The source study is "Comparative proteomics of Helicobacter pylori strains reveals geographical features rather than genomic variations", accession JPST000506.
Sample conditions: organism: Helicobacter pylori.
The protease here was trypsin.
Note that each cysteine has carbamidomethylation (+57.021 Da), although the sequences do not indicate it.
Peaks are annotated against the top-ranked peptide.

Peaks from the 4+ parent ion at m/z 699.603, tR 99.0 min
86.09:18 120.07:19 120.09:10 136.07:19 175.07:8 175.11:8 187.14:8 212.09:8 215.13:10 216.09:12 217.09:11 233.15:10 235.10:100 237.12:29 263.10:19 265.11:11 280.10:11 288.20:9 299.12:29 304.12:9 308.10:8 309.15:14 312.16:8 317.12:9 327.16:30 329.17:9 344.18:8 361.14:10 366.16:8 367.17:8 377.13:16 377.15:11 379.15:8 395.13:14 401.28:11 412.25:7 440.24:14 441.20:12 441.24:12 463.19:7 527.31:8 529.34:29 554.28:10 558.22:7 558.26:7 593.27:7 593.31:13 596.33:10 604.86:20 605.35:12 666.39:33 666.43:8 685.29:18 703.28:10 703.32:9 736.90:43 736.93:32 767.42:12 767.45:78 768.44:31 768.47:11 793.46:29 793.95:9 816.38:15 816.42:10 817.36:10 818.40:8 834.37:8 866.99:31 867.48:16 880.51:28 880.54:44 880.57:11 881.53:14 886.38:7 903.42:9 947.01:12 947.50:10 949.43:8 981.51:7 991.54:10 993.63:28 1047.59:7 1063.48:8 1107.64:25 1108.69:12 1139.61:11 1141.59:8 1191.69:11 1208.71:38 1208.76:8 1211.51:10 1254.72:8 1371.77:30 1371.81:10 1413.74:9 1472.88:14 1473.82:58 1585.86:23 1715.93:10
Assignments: y4 = 529.34, y5 +H = 666.39, y6 +T = 767.45, y7 +I = 880.54, y8 +L = 993.63, y10 +TN = 1208.71, y10++ = 604.86, y11 +Y = 1371.77, y12++ +T = 736.90, y13++ +I = 793.46, y14++ +F = 866.99, y15++ +C = 947.01, b2 +DF = 263.10, b3 +N = 377.15, b6 +PTQ = 703.32, b7 +L = 816.38, b8 +S = 903.42, y10-NH3 = 1191.69, y14-NH3 = 1715.93, y16-H2O++ = 981.51, b5-NH3 = 558.22, b6-H2O = 685.29, b8-NH3 = 886.38
Call: DFNPTQLSCFITYTNLITHQIIR
Confidence: 0.99
Molecular formula: C126H195N33O37S; Share of listed intensity explained: 33%; Backbone bonds with an ion: 15 of 22; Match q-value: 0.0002; Species: Helicobacter pylori; Neutral mass: 2794.383 Da; Order taken from the database: D1-F2, P4-Q6, T14-N15, Q20-R23